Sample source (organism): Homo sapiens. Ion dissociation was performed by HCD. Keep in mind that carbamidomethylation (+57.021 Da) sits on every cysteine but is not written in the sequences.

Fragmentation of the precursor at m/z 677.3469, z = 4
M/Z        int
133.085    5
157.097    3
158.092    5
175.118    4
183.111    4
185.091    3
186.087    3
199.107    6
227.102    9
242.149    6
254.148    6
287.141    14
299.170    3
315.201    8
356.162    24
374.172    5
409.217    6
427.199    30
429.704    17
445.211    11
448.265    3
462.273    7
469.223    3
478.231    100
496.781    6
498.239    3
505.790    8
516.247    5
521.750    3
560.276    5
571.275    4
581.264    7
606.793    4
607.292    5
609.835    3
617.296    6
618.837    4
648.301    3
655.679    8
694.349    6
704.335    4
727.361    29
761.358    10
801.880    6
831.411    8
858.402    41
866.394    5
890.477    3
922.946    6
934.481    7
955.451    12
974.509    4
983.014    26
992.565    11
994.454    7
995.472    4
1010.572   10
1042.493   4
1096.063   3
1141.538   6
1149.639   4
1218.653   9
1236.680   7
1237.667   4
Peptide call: [Acetyl]-MLSAAPEPPPRPPPALSPPGSGPGSGSR
Estimated confidence: 0.99
Competing matches: n/a
Mass error: -0.4 ppm | Protein: Tetratricopeptide repeat protein 9B (TTC9B, Q8N6N2) | Observed mass: 2705.358 Da
Peak identities:
internal SP-CO 157.097
y1-NH3 158.092
y1 175.118
internal SP 185.091
internal PE-CO 199.107
internal PE 227.102
b2 287.141
b3-H2O 356.162
b3 374.172
b4-H2O 427.199
y10++ 429.704
b4 445.211
internal PPPR 448.265
y11-H2O++ 469.223
y11++ 478.231
b5-H2O 498.239
b5 516.247
y12++ 521.750
y6 560.276
y7 617.296
y21+++ 655.679
y8 704.335
y9 761.358
y10 858.402
y20++ 934.481
y11 955.451
y21-NH3++ 974.509
y21++ 983.014
y12 1042.493
y23++ 1096.063